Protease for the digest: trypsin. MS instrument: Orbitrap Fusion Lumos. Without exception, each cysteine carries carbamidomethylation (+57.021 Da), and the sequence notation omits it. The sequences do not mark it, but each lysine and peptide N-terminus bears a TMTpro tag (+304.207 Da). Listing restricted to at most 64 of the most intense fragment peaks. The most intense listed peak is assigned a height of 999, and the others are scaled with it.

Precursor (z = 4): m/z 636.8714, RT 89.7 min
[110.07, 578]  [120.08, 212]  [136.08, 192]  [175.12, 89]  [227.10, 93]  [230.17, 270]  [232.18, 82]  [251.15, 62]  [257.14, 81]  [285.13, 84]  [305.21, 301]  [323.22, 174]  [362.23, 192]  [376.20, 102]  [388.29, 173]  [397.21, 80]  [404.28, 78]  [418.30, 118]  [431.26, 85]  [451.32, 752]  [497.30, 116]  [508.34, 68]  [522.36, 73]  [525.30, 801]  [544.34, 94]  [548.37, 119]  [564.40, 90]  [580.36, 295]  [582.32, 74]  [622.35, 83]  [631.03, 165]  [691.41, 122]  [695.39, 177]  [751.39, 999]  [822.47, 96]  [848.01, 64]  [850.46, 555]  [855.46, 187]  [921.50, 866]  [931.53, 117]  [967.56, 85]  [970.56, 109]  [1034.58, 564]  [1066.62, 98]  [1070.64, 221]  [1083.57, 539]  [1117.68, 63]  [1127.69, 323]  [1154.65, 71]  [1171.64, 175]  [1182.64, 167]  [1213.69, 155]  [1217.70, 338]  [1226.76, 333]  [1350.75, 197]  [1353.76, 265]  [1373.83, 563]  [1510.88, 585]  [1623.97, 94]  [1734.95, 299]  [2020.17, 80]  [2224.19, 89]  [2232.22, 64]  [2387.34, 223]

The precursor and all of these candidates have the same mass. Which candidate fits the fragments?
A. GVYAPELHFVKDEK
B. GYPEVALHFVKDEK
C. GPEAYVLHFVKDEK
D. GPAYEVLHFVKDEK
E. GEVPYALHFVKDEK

Choice B, GYPEVALHFVKDEK.

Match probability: 0.99
Peak identities: y1 (451.32) | y2 (580.36) | y3 (695.39) | y4 (1127.69) | y5 (1226.76) | y6 (1373.83) | y7 (1510.88) | y8 (1623.97) | y9²⁺ (848.01) | y12 (2020.17) | b1 (362.23) | b2 (525.30) | b3 (622.35) | b4 (751.39) | b5 (850.46) | b6 (921.50) | b7 (1034.58) | b8 (1171.64) | a2 (497.30) | a5 (822.47) | internal PE (227.10) | internal LH (251.15) | internal HF-CO (257.14) | internal HF (285.13) | internal PEVA (397.21) | Imm-H (110.07) | Imm-F (120.08) | Imm-Y (136.08) | tag ion (305.21)